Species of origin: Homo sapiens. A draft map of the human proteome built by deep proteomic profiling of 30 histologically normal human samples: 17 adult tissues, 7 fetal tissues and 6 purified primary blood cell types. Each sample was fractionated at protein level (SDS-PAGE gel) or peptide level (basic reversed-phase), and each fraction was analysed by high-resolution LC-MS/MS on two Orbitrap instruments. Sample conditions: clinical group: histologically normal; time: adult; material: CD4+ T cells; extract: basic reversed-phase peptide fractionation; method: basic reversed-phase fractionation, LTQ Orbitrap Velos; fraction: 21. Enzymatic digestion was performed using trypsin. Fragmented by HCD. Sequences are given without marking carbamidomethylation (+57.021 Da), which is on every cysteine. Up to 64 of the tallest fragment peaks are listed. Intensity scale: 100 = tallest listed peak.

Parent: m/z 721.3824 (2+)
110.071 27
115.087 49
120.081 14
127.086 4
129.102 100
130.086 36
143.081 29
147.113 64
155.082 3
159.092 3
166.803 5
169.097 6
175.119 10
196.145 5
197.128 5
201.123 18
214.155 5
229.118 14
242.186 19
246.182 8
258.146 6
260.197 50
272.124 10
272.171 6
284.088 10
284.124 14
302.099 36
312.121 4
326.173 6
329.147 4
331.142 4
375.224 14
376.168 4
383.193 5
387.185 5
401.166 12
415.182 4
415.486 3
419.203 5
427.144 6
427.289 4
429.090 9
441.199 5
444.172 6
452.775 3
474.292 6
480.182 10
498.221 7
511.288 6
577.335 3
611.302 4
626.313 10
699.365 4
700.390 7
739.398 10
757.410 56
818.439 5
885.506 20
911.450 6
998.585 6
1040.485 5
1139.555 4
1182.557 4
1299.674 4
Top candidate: (carb)-VEGDLKGPEVDIK
Confidence: possible
Could also be: (carb)-VEGDLKGPEVDLK - possible
Measured neutral mass: 1440.750 Da
Ions assigned under the best match:
115.09	a1
127.09	internal-GP-28
129.10	y1-18
130.09	y1-17
143.08	b1
147.11	y1
155.08	internal-GP
201.12	internal-DL-28
229.12	internal-DL
242.19	y2-18
260.20	y2
272.12	b2
284.09	internal-EGD-18
284.12	internal-GPE
302.10	internal-EGD
326.17	internal-PEV
329.15	b3
375.22	y3
383.19	internal-GPEV
415.18	internal-EGDL
441.20	internal-PEVD
444.17	b4
474.29	y4
700.39	y6
739.40	y7-18
757.41	y7
885.51	y8
998.59	y9
1182.56	b11
1299.67	y12